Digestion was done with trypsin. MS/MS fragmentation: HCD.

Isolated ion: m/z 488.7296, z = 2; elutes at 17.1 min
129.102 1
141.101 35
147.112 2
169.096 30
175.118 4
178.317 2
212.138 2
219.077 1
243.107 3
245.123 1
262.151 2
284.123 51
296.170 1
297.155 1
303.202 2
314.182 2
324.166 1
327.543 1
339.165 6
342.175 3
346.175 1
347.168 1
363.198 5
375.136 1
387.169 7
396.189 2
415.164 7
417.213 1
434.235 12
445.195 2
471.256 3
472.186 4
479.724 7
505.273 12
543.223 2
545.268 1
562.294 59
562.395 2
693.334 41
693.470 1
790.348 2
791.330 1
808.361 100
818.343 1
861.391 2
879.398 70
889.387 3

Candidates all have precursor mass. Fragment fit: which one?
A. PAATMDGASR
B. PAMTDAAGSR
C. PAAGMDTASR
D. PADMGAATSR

Option D.

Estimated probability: 0.99
Assignments: 808.361 is y8, 879.398 is y9, 562.294 is y6, 284.123 is b3, 693.334 is y7, 141.101 is a2, 169.096 is b2, 434.235 is y4, 505.273 is y5, 415.164 is b4, 479.724 is precursor-H2O^2+, 387.169 is a4, 363.198 is y3, 472.186 is b5, 175.118 is y1, 543.223 is b6, 262.151 is y2, 790.348 is y8-H2O, 861.391 is y9-H2O, 545.268 is y6-NH3, 347.168 is y7^2+, 417.213 is y4-NH3, 791.330 is y8-NH3, 245.123 is y2-NH3, 346.175 is y3-NH3